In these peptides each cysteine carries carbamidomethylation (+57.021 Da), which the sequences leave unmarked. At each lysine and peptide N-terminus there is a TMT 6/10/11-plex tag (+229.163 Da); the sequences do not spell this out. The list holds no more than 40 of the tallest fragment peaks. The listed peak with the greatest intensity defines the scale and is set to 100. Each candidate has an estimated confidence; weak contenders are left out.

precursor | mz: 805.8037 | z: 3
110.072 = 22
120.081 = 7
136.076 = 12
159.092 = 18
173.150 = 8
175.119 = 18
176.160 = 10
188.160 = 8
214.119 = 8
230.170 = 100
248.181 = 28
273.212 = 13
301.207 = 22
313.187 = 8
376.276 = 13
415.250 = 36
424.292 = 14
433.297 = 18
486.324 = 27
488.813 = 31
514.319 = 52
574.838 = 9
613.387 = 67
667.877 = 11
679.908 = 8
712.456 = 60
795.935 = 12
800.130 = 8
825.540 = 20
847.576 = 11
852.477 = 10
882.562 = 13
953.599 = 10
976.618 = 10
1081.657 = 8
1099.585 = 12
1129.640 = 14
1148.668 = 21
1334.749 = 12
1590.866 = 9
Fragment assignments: y1 +K = 376.276 | y2 +G = 433.297 | y4 +GK = 847.576 | y4²⁺ = 424.292 | y5 +E = 976.618 | y5²⁺ = 488.813 | y7 +GD = 1148.668 | y7²⁺ = 574.838 | y8 +W = 1334.749 | y8²⁺ = 667.877 | y11 +GAQ = 1590.866 | y11²⁺ = 795.935 | y12²⁺ +I = 852.477 | b1 +A = 301.207 | b2 +N = 415.250 | b3 +V = 514.319 | b4 +V = 613.387 | b5 +V = 712.456 | b6 +I = 825.540 | b7 +G = 882.562 | b8 +A = 953.599 | b9 +Q = 1081.657 | a1 = 273.212 | a3 = 486.324 | precursor-NH3³⁺ = 800.130 | NV internal = 214.119 | NVV internal = 313.187 | imm W = 159.092 | tag ion = 230.170
Interpretation: ANVVVIGAQWGDEGKGK, near certain
Calculated monoisotopic mass: 2414.3890 Da
Backbone bonds with an ion: 14 of 16
Precursor neutral mass: 2414.389 Da
Order not fixed by the main ion series: G11-D12, G14-K15

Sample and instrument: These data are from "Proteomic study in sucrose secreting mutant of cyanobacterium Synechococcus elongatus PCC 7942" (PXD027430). The sample was obtained from Synechococcus elongatus PCC 7942 = FACHB-805. Sample details: strain: PCC 7942. The proteins were cleaved with trypsin. Instrument: Q Exactive HF.